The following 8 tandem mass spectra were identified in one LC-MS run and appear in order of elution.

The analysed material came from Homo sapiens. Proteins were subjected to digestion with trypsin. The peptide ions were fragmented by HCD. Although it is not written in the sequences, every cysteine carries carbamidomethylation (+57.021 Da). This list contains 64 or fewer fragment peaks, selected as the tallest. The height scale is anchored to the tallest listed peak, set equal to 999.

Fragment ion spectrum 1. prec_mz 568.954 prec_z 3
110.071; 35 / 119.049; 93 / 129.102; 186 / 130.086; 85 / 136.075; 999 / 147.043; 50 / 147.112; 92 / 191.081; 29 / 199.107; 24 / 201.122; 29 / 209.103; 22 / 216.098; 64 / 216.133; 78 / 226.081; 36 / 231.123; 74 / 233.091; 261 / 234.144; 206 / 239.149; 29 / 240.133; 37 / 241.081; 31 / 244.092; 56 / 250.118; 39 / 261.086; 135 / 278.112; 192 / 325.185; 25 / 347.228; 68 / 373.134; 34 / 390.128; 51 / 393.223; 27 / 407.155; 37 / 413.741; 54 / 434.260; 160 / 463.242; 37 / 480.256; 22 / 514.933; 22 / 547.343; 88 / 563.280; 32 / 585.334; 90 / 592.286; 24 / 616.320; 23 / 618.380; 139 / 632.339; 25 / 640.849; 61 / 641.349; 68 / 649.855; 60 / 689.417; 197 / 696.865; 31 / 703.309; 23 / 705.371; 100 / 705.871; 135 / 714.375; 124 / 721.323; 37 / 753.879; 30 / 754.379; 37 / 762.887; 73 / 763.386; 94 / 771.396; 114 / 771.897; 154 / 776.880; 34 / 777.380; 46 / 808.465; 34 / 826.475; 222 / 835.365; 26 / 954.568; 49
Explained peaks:
147.11 y1 +K
234.14 y2 +S
347.23 y3 +L
434.26 y4 +S
547.34 y5 +L
618.38 y6 +A
689.42 y7 +A
826.48 y8 +H
413.74 y8(2+)
954.57 y9 +K
585.33 y11(2+) +SQ
649.86 y12(2+) +E
714.38 y13(2+) +E
771.40 y14(2+) +N
278.11 b2 +YN
407.16 b3 +E
129.10 y1-18
130.09 y1-17
216.13 y2-18
808.47 y8-18
640.85 y12-18(2+)
705.37 y13-18(2+)
762.89 y14-17(2+)
261.09 b2-17
390.13 b3-17
250.12 a2
563.28 precursor-17(3+)
201.12 internal LS
209.10 internal HA
216.10 internal SQ
226.08 internal NE-18
244.09 internal NE
373.13 internal NEE
393.22 internal HAAL
110.07 immonium H
136.08 immonium Y
641.35 y12-18(2+) 13C
705.87 y13-18(2+) 13C
763.39 y14-17(2+) 13C
771.90 y14(2+) 13C
Best hit: YNEESQKHAALSLSK, 99%
Taxon: Homo sapiens; Measured neutral mass: 1703.840 Da

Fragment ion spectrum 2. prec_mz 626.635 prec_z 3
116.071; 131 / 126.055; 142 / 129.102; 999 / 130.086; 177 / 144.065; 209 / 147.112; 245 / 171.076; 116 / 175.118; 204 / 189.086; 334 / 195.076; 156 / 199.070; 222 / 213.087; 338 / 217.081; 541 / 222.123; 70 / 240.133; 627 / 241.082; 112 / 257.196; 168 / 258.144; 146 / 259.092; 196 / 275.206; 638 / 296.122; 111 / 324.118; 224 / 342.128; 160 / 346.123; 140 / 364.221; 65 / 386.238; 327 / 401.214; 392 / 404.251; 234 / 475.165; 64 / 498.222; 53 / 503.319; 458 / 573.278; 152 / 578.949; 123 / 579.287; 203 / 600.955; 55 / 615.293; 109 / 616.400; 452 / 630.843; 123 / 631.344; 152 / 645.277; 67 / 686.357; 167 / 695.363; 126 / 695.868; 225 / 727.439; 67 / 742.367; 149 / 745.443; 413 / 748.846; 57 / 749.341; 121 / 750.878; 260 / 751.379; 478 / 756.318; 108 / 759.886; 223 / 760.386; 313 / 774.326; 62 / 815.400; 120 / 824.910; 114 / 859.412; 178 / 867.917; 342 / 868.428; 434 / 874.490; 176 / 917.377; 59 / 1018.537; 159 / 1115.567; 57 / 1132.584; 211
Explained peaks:
147.11 y1 +K
275.21 y2 +K
404.25 y3 +E
503.32 y4 +V
616.40 y5 +L
745.44 y6 +E
874.49 y7 +E
1018.54 y9 +GS
1132.58 y10 +N
630.84 y11(2+) +K
695.36 y12(2+) +E
759.89 y13(2+) +E
867.92 y15(2+) +SE
578.95 y15(3+)
144.07 b1 +[Acetyl]-T
917.38 b8
129.10 y1-18
130.09 y1-17
257.20 y2-18
386.24 y3-18
727.44 y6-18
364.22 y6-18(2+)
1115.57 y10-17
686.36 y12-18(2+)
750.88 y13-18(2+)
751.38 y13-17(2+)
815.40 y14-18(2+)
859.41 y15-17(2+)
213.09 b2-18
342.13 b3-18
116.07 a1
189.09 internal SE-28
199.07 internal SE-18
217.08 internal SE
240.13 internal EK-18
241.08 internal EE-18
258.14 internal EK
259.09 internal EE
346.12 internal SEE
475.17 internal SEEE
579.29 y15(3+) 13C
631.34 y11(2+) 13C
760.39 y13(2+) 13C
Best hit: [Acetyl]-TSEEEKNGSEELVEKK, 99%
Taxon: Homo sapiens; Measured neutral mass: 1876.883 Da

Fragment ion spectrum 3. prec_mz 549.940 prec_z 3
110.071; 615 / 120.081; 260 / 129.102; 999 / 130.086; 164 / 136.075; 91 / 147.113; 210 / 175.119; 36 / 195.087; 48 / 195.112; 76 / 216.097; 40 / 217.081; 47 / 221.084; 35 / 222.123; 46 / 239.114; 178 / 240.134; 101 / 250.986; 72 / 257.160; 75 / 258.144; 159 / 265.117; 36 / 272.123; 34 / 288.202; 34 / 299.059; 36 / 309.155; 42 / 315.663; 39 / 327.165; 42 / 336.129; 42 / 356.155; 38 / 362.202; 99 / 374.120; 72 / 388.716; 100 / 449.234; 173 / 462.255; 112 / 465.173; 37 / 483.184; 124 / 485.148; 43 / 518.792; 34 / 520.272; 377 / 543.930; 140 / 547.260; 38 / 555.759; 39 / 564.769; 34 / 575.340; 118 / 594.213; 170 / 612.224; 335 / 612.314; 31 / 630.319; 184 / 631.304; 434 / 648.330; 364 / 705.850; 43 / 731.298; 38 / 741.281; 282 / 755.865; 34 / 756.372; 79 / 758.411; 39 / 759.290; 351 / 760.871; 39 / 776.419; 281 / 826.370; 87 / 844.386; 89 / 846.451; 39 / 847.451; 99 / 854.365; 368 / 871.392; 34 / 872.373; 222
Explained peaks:
147.11 y1 +K
362.20 y3 +SQ
449.23 y4 +S
520.27 y5 +A
648.33 y6 +Q
776.42 y7 +K
388.72 y7(2+)
518.79 y9(2+) +FL
755.87 y13(2+)
239.11 b2 +HT
483.18 b4 +DE
612.22 b5 +E
759.29 b6 +F
872.37 b7 +L
564.77 b9(2+) +KQ
129.10 y1-18
130.09 y1-17
257.16 y2-18
258.14 y2-17
630.32 y6-18
631.30 y6-17
315.66 y6-18(2+)
758.41 y7-18
336.13 b3-18
465.17 b4-18
594.21 b5-18
741.28 b6-18
854.37 b7-18
555.76 b9-18(2+)
731.30 a6
844.39 a7
543.93 precursor-18(3+)
216.10 internal SQ
217.08 internal TD
374.12 internal DEE
110.07 immonium H
120.08 immonium F
Best hit: HTDEEFLKQASSQK, 90%
Taxon: Homo sapiens; Measured neutral mass: 1646.798 Da

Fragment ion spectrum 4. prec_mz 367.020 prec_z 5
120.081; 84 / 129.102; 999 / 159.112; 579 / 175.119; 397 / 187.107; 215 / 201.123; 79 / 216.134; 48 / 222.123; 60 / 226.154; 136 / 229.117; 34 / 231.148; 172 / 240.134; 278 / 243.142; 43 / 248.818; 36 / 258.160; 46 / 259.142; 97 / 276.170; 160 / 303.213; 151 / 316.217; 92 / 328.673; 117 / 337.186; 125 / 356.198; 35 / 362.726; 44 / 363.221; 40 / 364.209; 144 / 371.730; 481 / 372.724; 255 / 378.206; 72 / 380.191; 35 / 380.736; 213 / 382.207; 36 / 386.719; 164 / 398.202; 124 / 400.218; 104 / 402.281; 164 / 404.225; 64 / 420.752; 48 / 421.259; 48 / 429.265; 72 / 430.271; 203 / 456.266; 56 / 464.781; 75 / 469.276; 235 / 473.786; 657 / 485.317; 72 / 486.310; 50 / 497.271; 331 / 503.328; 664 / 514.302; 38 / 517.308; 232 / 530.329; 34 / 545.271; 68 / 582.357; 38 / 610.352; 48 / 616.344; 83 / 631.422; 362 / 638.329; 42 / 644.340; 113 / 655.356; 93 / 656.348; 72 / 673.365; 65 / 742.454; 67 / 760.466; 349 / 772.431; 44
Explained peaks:
175.12 y1 +R
303.21 y2 +K
402.28 y3 +V
503.33 y4 +T
631.42 y5 +K
316.22 y5(2+)
760.47 y6 +E
380.74 y6(2+)
430.27 y7(2+) +V
473.79 y8(2+) +S
530.33 y9(2+) +I
276.17 b2 +KF
673.37 b6
337.19 b6(2+)
772.43 b7 +V
386.72 b7(2+)
485.32 y4-18
742.45 y6-18
371.73 y6-18(2+)
464.78 y8-18(2+)
258.16 b2-18
259.14 b2-17
356.20 b3-17
655.36 b6-18
328.67 b6-17(2+)
378.21 b7-17(2+)
159.11 internal SV-28
187.11 internal SV
201.12 internal IS
226.15 internal PK
229.12 internal VE
398.20 internal PKGD
400.22 internal KGDV
497.27 internal PKGDV
610.35 internal PKGDVI
120.08 immonium F
Best hit: KFPKGDVISVEKTVKR, 99%
Taxon: Homo sapiens; Measured neutral mass: 1830.064 Da

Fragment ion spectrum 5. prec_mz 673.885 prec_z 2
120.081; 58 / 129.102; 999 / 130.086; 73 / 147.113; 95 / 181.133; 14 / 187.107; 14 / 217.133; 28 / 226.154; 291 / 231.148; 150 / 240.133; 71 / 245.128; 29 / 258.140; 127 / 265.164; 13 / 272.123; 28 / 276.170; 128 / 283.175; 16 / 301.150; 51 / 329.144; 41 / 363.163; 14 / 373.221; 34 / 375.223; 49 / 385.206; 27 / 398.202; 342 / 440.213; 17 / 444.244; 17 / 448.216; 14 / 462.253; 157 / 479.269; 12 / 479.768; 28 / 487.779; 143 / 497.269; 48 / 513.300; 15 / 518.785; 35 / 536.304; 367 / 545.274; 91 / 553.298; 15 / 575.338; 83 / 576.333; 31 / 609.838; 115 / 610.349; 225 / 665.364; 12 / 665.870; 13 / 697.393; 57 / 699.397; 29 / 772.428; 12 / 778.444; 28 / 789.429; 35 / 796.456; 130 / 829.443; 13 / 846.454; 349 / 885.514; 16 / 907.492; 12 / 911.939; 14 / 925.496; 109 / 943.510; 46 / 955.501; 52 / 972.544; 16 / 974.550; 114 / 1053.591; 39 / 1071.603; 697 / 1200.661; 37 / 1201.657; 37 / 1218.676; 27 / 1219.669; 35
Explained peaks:
147.11 y1 +K
375.22 y3 +VE
462.25 y4 +S
575.34 y5 +I
789.43 y7 +DV
846.45 y8 +G
974.55 y9 +K
487.78 y9(2+)
1218.68 y11 +FP
609.84 y11(2+)
276.17 b2 +KF
373.22 b3 +P
772.43 b7
885.51 b8 +I
972.54 b9 +S
1071.60 b10 +V
536.30 b10(2+)
1200.66 b11 +E
129.10 y1-18
130.09 y1-17
258.14 y2-18
444.24 y4-18
479.27 y9-17(2+)
1201.66 y11-17
1053.59 b10-18
665.36 precursor-17(2+)
187.11 internal SV
217.13 internal FP-28
226.15 internal PK
245.13 internal FP
272.12 internal GDV
283.18 internal PKG
301.15 internal KGD
385.21 internal GDVI
398.20 internal PKGD
497.27 internal PKGDV
120.08 immonium F
665.87 precursor-17(2+) 13C
1219.67 y11 13C
Best hit: KFPKGDVISVEK, 99%
Taxon: Homo sapiens; Measured neutral mass: 1345.755 Da

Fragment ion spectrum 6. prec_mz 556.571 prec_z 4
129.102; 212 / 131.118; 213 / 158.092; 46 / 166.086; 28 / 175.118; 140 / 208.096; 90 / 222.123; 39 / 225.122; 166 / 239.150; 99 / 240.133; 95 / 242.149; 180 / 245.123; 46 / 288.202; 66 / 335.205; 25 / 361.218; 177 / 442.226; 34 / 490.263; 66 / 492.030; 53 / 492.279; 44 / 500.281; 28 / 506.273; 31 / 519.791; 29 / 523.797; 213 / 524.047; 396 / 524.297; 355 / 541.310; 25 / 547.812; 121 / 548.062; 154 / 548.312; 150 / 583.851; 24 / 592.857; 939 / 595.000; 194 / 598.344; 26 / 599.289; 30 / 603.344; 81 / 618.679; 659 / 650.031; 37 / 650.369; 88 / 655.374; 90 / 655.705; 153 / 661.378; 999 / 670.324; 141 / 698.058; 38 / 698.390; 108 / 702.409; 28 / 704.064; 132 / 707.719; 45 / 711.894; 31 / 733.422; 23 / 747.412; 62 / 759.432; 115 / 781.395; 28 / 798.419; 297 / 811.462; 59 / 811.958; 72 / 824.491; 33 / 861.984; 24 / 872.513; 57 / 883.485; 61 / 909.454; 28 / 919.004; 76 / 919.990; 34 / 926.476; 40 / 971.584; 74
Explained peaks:
175.12 y1 +R
361.22 y3 +VS
490.26 y4 +E
603.34 y5 +L
702.41 y6 +V
759.43 y7 +G
872.51 y8 +L
971.58 y9 +V
592.86 y11(2+) +GR
650.37 y12(2+) +D
595.00 y17(3+)
618.68 y18(3+) +A
661.38 y19(3+) +K
704.06 y20(3+) +Q
242.15 b2 +IQ
158.09 y1-17
245.12 y2-17
583.85 y11-18(2+)
883.49 y17-17(2+)
919.00 y18-17(2+)
225.12 b2-17
Best hit: IQKAGGNVRDGRVLGVLEVSR, 99%
Taxon: Homo sapiens; Measured neutral mass: 2222.255 Da

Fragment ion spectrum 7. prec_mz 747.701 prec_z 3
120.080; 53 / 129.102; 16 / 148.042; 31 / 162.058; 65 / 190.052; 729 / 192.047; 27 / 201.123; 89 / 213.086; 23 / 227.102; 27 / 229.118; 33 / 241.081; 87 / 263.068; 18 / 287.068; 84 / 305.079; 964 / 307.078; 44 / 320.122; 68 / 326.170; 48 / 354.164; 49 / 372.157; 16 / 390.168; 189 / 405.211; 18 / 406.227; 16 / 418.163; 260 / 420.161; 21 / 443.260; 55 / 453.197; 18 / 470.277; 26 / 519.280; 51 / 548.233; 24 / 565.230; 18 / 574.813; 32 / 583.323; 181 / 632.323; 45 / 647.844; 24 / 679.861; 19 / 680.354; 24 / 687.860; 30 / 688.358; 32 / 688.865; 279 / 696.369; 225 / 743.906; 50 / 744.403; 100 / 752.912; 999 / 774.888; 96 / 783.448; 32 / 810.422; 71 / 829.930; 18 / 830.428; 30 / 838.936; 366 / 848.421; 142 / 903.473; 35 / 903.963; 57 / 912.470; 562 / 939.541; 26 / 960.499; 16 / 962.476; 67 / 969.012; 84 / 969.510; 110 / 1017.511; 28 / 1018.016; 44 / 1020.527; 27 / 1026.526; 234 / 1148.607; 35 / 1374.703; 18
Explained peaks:
443.26 y5
783.45 y8 +SPR
939.54 y9 +R
470.28 y9(2+)
583.32 y11(2+) +PE
647.84 y12(2+) +E
696.37 y13(2+) +P
752.91 y14(2+) +L
810.42 y15(2+) +D
838.94 y16(2+) +G
912.47 y17(2+) +F
969.01 y18(2+) +L
1026.53 y19(2+) +D
190.05 b1 +[Acetyl]-M[Oxidation]
305.08 b2 +D
418.16 b3 +L
565.23 b4 +F
129.10 y1-18
1148.61 y11-17
574.81 y11-17(2+)
1374.70 y13-17
687.86 y13-17(2+)
743.91 y14-18(2+)
744.40 y14-17(2+)
829.93 y16-18(2+)
830.43 y16-17(2+)
903.47 y17-18(2+)
903.96 y17-17(2+)
960.50 y18-17(2+)
1017.51 y19-18(2+)
1018.02 y19-17(2+)
241.08 b2-64
287.07 b2-18
354.16 b3-64
162.06 a1
390.17 a3
201.12 internal DL-28
227.10 internal PE
229.12 internal DL
320.12 internal FGD
326.17 internal DLP
453.20 internal PEPE
120.08 immonium F
688.36 y13-17(2+) 13C
969.51 y18(2+) 13C
Best hit: [Acetyl]-M[Oxidation]DLFGDLPEPERSPRPAAGK, 99%
Taxon: Homo sapiens; Measured neutral mass: 2240.081 Da

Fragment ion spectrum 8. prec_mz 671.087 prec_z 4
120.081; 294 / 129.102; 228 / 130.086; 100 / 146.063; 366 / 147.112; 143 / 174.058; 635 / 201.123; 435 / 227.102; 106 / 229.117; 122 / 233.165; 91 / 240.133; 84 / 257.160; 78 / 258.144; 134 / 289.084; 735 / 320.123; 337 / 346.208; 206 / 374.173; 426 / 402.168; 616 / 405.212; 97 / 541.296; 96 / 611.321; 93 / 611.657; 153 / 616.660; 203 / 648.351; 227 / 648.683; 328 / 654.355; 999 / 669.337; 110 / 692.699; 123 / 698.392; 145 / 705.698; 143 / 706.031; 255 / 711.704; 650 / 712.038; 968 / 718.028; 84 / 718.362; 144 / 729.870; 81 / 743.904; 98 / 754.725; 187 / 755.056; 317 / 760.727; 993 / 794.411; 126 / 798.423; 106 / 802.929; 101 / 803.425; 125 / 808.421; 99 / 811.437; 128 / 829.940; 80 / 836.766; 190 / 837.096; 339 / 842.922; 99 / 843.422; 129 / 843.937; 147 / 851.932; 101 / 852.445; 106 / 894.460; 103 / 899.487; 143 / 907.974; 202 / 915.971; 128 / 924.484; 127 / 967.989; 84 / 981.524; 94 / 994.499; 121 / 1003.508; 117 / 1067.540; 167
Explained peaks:
147.11 y1 +K
346.21 y3 +AQ
899.49 y9
698.39 y13(2+)
811.44 y15(2+) +PE
541.30 y15(3+)
924.48 y17(2+) +PE
616.66 y17(3+)
654.36 y18(3+) +L
692.70 y19(3+) +D
711.70 y20(3+) +G
760.73 y21(3+) +F
798.42 y22(3+) +L
836.77 y23(3+) +D
174.06 b1 +[Acetyl]-M
289.08 b2 +D
402.17 b3 +L
129.10 y1-18
130.09 y1-17
257.16 y2-18
258.14 y2-17
802.93 y15-17(2+)
915.97 y17-17(2+)
146.06 a1
374.17 a3
201.12 internal DL-28
227.10 internal PE
229.12 internal DL
240.13 internal PAA
320.12 internal FGD
120.08 immonium F
712.04 y20(3+) 13C
803.43 y15-17(2+) 13C
837.10 y23(3+) 13C
Best hit: [Acetyl]-MDLFGDLPEPERSPRPAAGKEAQK, 99%
Taxon: Homo sapiens; Measured neutral mass: 2680.319 Da